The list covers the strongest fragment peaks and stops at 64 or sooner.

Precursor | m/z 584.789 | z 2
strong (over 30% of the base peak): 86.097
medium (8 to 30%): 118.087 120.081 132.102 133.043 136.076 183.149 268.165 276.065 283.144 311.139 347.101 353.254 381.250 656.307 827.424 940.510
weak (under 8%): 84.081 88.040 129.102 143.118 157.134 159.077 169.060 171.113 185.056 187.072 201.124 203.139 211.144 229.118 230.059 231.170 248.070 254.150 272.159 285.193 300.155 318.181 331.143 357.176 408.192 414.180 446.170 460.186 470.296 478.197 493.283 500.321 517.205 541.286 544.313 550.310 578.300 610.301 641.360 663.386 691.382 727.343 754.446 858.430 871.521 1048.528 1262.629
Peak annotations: 132.102 is y1; 203.139 is y2; 478.197 is y4; 311.139 is b2; 408.192 is b3; 578.300 is b5; 691.382 is b6; 300.155 is y3-H2O; 460.186 is y4-H2O; 283.144 is a2; 663.386 is a6; 143.118 is int(LG-CO); 159.077 is int(DA-CO); 171.113 is int(LG); 183.149 is int(PL-CO); 187.072 is int(DA); 211.144 is int(PL); 248.070 is int(C(cam)D-CO); 268.165 is int(PLG); 276.065 is int(C(cam)D); 331.143 is int(GLC(cam)); 347.101 is int(C(cam)DA); 381.250 is int(PLGL); 446.170 is int(GLC(cam)D); 656.307 is int(PLGLC(cam)D); 86.097 is L/I immonium; 88.040 is D immonium; 120.081 is F immonium; 133.043 is C(cam) immonium; 136.076 is Y immonium
Candidate: FYPLGLC(cam)DAI, probability 0.99
Modified residues: carbamidomethylation on C7 | Monoisotopic mass: 1167.5634 Da | Intensity explained: 75% | Backbone bonds with an ion: 6 of 9 | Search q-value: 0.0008 | Cleavage: one end was not made by the enzyme

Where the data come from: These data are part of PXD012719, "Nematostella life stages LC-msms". Organism of origin: Nematostella vectensis. The digestion used trypsin. Mass spectrometer: Q Exactive. Where isotope peaks gave a fragment's charge, it was converted to its singly charged m/z.